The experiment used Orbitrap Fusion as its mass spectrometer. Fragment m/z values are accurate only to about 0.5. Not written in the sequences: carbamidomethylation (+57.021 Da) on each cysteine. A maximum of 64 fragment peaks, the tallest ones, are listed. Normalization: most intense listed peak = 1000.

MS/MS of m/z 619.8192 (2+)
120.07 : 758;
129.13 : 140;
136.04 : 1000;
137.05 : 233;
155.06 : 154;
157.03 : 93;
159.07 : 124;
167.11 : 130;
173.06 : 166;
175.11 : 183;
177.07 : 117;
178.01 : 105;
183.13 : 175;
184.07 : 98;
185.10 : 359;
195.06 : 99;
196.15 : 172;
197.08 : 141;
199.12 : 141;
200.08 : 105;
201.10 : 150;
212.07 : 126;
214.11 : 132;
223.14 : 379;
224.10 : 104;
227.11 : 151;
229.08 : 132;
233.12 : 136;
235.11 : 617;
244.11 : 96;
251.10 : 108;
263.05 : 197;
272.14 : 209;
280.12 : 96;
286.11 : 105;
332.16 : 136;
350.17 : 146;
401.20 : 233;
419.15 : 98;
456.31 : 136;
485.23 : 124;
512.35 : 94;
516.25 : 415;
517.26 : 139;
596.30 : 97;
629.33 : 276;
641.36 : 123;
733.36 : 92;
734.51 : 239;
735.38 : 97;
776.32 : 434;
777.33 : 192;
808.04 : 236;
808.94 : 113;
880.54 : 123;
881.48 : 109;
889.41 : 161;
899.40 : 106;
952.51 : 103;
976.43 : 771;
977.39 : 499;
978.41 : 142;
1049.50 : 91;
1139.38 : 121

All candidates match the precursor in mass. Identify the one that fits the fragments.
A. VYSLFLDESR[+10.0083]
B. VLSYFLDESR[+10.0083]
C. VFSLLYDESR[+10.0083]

Pick A, VYSLFLDESR[+10.0083]. b and y ions matched to peaks: 11 for A, 7 for B and 5 for C.

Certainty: 0.99
What each peak is:
120.07	Imm-F
136.04	Imm-Y
167.11	y1-H2O
185.10	y1
235.11	a2
263.05	b2
272.14	y2
332.16	b3-H2O
350.17	b3
401.20	y3
516.25	y4
517.26	y4 M+1
629.33	y5
776.32	y6
777.33	y6 M+1
889.41	y7
976.43	y8
977.39	y8 M+1